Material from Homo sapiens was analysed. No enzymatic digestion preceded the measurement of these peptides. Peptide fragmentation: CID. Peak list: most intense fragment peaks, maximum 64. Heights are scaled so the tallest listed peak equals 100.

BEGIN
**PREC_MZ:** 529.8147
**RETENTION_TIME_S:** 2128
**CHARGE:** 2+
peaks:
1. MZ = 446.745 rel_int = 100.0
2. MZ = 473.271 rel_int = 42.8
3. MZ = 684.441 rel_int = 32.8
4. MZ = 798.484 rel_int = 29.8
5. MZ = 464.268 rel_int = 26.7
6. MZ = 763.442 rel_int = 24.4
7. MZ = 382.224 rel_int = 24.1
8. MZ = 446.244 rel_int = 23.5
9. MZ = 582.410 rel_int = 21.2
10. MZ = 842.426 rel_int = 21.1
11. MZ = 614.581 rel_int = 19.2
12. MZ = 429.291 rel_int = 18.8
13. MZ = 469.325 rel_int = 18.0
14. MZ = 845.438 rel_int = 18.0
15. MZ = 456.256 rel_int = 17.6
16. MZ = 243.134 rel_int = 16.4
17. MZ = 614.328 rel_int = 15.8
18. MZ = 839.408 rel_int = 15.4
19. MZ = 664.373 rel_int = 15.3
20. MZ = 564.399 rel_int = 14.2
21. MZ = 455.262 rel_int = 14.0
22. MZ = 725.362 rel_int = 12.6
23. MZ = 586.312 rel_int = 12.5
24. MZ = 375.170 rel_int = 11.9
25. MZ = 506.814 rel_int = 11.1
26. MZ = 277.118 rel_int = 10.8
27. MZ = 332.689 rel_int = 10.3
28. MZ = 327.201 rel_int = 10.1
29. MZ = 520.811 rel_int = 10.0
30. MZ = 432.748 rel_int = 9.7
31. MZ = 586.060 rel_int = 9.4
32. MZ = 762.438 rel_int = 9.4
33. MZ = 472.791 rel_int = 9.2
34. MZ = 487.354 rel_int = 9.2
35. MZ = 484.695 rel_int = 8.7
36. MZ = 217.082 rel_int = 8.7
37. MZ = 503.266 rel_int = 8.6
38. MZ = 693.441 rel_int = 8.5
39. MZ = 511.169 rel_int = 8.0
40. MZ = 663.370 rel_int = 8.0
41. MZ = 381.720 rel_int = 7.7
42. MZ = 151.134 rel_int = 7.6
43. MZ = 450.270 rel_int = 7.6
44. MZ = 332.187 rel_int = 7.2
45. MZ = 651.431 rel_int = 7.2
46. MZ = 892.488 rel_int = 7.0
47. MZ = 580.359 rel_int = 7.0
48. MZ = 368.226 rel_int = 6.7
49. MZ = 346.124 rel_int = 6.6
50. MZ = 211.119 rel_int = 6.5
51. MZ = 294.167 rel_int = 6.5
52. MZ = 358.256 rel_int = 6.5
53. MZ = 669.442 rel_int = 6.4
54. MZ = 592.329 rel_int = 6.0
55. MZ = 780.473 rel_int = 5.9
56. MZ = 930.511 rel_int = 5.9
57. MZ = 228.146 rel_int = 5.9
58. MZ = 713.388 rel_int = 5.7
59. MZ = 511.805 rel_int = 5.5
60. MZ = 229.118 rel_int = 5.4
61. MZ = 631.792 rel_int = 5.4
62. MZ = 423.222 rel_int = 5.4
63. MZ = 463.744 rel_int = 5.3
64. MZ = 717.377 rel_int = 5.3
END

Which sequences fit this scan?
1) ARLKLSEEL	almost certain

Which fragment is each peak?
b2-NH3 (211.12); b2 (228.15); y2-H2O (243.13); int(SEE) (346.12); b8-H2O++ (455.26); b8++ (464.27); b4 (469.33); prec-H2O++ (520.81); b5-H2O (564.40); b5 (582.41); b6-H2O (651.43); b6 (669.44); b7-H2O (780.47); b7 (798.48)

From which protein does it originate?
Actin-related protein 3 (ACTR3, P61158), residues 345 to 353.

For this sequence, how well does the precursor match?
Theory gives m/z 529.8139; the error is then +1.6 ppm.